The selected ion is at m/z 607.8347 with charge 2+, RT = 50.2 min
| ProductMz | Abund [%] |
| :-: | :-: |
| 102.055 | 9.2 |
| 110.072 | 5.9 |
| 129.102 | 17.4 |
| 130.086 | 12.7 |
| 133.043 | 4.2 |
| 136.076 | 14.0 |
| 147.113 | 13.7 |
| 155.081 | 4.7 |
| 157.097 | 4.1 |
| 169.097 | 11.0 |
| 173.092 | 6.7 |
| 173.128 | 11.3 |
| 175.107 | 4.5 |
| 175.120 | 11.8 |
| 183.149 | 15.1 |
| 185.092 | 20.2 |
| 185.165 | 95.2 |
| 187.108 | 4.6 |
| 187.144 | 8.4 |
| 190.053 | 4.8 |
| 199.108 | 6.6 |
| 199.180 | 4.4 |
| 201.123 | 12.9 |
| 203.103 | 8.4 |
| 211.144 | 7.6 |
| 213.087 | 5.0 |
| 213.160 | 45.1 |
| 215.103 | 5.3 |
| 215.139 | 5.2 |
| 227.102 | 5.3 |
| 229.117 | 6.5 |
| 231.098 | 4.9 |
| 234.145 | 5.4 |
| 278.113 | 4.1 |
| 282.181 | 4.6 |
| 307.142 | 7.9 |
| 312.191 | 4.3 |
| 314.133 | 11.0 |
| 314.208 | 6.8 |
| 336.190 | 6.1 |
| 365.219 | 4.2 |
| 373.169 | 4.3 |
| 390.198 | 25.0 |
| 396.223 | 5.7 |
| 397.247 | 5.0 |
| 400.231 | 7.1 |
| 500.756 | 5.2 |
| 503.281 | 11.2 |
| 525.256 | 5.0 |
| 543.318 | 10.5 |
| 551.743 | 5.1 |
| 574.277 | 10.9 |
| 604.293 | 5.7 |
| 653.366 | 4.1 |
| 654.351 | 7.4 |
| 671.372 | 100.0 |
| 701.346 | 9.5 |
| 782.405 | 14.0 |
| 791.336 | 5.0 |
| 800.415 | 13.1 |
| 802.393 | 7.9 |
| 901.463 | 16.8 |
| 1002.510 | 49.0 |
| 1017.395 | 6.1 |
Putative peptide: LVTTEPAINEK (confident)
Formula: C53H91N13O19 | Share of listed intensity explained: 71% | Cleavages seen: 7 of 10 | From protein: Kinesin-like protein KIF9 (KIF9, Q9HAQ2) | Protein positions: 339-349 | Measured neutral mass: 1213.655 Da | Residues whose order the peaks leave open: L1-V2, P6-A7, N9-E10
Peaks accounted for:
mz,ion
102.06,E immonium
129.10,y1-H2O
130.09,y1-NH3
147.11,y1
169.10,int. PA
173.13,int. VT-CO
175.11,int. TT-CO
185.09,int. TT-H2O
185.17,a2
199.11,int. EP-CO
201.12,int. VT
203.10,int. TT
213.09,int. TE-H2O
213.16,b2
227.10,int. EP
231.10,int. TE
282.18,int. PAI
314.21,b3
336.19,y6(2+)
373.17,y3-NH3
390.20,y3
396.22,int. PAIN
397.25,b4-H2O
503.28,y4
653.37,y6-H2O
654.35,y6-NH3
671.37,y6
782.41,y7-H2O
800.42,y7
901.46,y8
1002.51,y9

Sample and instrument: The sample is from Homo sapiens. Sample conditions: material: ejaculated spermatozoa. enzyme=trypsin. The technique used to fragment the peptides was HCD.